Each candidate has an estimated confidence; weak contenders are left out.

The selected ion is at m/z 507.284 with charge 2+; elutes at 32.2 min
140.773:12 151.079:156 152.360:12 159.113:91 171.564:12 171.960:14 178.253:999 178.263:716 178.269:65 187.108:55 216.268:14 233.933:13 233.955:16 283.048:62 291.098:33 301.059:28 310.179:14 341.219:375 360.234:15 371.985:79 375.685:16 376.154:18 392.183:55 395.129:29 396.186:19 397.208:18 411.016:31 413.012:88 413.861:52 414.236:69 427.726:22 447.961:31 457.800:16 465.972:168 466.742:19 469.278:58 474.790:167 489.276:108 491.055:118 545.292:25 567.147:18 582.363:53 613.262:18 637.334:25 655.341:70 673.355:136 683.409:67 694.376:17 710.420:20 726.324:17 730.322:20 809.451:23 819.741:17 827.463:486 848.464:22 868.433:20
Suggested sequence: SVGSTLQPPK
Assignment confidence: 99%
Runners-up: none in contention
Calculated mass: 1012.5553 Da; Explained intensity: 31%; Backbone bonds with an ion: 5 of 9; Stretches of unproven order: S1-V2, G3-S4, P8-K10
Interpreted peaks:
m/z 159.11: a2
m/z 187.11: b2
m/z 341.22: y3
m/z 414.24: y8++
m/z 469.28: y4
m/z 545.29: b6
m/z 582.36: y5
m/z 655.34: b7-H2O
m/z 673.36: b7
m/z 683.41: y6
m/z 809.45: y8-H2O
m/z 827.46: y8

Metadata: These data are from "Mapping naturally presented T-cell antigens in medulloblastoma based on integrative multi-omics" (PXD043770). Species sampled: Homo sapiens. Tissue lysed in CHAPS buffer; HLA-I (W6/32) and HLA-II (Tü39/L243) immunoaffinity purification, TFA elution, ultrafiltration; some ZipTip C18 desalted, others direct injection; label-free DDA on Orbitrap Fusion Lumos. Experimental condition: material: brain tumor tissue; clinical group: medulloblastoma; extract: HLA class I immunoprecipitation (W6/32). No protease step here; the peptides were measured undigested. Data were collected with CID fragmentation on Orbitrap Fusion Lumos.